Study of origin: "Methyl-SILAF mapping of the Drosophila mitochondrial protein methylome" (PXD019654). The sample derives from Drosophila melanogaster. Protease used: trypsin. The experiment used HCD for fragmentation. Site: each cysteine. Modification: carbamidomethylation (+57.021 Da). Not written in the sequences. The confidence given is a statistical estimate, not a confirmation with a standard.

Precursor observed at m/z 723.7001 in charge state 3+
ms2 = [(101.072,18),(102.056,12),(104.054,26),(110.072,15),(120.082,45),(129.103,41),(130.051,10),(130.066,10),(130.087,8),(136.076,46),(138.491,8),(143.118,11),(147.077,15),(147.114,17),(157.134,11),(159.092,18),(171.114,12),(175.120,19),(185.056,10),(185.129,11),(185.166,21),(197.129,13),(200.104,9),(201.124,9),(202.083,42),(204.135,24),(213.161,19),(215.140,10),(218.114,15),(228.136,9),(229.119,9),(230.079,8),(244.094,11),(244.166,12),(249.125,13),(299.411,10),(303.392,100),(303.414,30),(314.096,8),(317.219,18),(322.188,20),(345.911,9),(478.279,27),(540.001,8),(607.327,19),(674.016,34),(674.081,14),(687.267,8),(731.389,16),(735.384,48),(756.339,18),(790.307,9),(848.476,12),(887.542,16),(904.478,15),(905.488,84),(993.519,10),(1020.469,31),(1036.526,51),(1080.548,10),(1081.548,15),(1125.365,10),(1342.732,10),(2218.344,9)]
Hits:
* IVEQGSYNELMGIQEGVFR (prob. 0.99)
Modified residues: none; Theoretical neutral mass: 2168.0572 Da; Error: +9.8 ppm; Matched intensity: 40%; Cleavages seen: 10 of 18; Protein match: LD18126p (EG:171D11.2, Q8SWW9); Location: 662-680; Precursor neutral mass: 2168.078 Da; Residues whose order the peaks leave open: I1-V2, E3-E9, G16-V17
Fragment annotation: 175.12 y1+; 322.19 y2+; 478.28 y4+; 607.33 y5+; 735.38 y6+; 848.48 y7+; 905.49 y8+; 1036.53 y9+; 213.16 b2+; 1020.47 b9+; 185.17 a2+; 101.07 imm. Q; 102.06 imm. E; 104.05 imm. M; 120.08 imm. F; 136.08 imm. Y